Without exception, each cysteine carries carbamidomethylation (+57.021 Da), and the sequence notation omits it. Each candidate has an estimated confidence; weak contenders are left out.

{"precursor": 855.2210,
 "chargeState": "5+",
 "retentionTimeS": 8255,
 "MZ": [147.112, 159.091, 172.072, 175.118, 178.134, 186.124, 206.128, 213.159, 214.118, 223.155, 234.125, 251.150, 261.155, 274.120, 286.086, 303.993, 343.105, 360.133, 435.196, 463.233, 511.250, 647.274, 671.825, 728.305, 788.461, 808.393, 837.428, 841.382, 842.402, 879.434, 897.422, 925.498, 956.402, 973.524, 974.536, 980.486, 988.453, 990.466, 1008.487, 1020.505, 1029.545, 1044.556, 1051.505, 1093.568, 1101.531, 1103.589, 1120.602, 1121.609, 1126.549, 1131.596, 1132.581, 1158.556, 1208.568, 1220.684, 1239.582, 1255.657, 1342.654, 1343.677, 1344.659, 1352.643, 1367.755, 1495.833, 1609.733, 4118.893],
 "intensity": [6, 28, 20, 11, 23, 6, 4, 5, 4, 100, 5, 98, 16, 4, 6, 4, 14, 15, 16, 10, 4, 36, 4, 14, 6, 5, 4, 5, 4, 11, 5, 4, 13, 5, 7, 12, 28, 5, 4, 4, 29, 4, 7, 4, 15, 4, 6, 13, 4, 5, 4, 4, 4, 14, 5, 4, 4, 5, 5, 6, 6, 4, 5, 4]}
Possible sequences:
- HLPDYRDPPDGSGRLDQLLSLSMVWANHLFLGCSYNK (highly likely)
Modifications: only the fixed ones
Chemical formula: C190H287N53O56S2
Calculated monoisotopic mass: 4271.0681 Da
Precursor error: +0.1 ppm
Backbone bonds with an ion: 12 of 36
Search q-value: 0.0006
Species: Homo sapiens
Precursor neutral mass: 4271.069 Da
Order taken from the database: H1-L2, P3-D4, Y5-D7, P8-S20, L21-A26, N27-H28, G32-C33, S34-Y35
What each peak is: 147.11 (y1), 261.16 (y2), 511.25 (y4), 728.31 (y6), 841.38 (y7), 988.45 (y8), 1101.53 (y9), 1352.64 (y11), 1020.51 (y17^2), 251.15 (b2), 463.23 (b4), 897.42 (b7), 1008.49 (b18-NH3^2), 223.16 (a2), 435.20 (int DYR), 647.27 (int PDYRD), 159.09 (immonium W)

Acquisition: The analysed material came from Homo sapiens. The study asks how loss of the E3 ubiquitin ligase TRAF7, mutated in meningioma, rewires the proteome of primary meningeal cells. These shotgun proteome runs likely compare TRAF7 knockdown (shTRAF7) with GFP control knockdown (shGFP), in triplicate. Sample conditions: material: primary meningeal cells; extract: tryptic digest, total proteome. Enzyme: trypsin. Instrument of acquisition: Q Exactive HF.